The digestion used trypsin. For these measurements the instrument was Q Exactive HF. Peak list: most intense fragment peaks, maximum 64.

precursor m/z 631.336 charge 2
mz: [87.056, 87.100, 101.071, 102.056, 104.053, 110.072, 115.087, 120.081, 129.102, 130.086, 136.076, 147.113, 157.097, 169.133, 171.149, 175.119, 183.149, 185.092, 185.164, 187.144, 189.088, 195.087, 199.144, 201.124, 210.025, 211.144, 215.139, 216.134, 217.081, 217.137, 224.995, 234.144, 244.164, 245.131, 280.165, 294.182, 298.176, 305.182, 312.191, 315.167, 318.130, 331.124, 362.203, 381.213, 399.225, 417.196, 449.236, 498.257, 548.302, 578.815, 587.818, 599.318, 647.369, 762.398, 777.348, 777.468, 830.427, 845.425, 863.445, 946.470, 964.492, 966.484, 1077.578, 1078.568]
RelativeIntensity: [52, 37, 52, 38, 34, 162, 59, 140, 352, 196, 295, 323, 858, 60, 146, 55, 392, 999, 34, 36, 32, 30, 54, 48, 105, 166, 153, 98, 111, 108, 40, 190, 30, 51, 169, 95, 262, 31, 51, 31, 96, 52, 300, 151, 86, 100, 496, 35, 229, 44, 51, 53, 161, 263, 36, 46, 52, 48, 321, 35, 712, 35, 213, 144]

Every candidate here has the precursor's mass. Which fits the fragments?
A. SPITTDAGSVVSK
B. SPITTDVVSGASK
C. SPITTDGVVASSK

It's B: SPITTDVVSGASK. Ion types: b and y; matched: 11 for A, 15 for B and 11 for C.

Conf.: 0.99
Fragment ions: 129.102: y1-H2O | 130.086: y1-NH3 | 147.113: y1 | 157.097: a2 | 171.149: int VV-CO | 183.149: int PI-CO | 185.092: b2 | 187.144: int IT-CO | 189.088: int TD-CO | 199.144: int VV | 211.144: int PI | 215.139: int IT | 216.134: y2-H2O | 217.081: int TD | 234.144: y2 | 280.165: b3-H2O | 294.182: int PIT-H2O | 298.176: b3 | 305.182: y3 | 312.191: int PIT | 315.167: int VSGA | 318.130: int TTD | 362.203: y4 | 381.213: b4-H2O | 399.225: b4 | 417.196: int TTDV | 449.236: y5 | 548.302: y6 | 578.815: y12-H2O++ | 587.818: y12++ | 647.369: y7 | 762.398: y8 | 863.445: y9 | 964.492: y10 | 1077.578: y11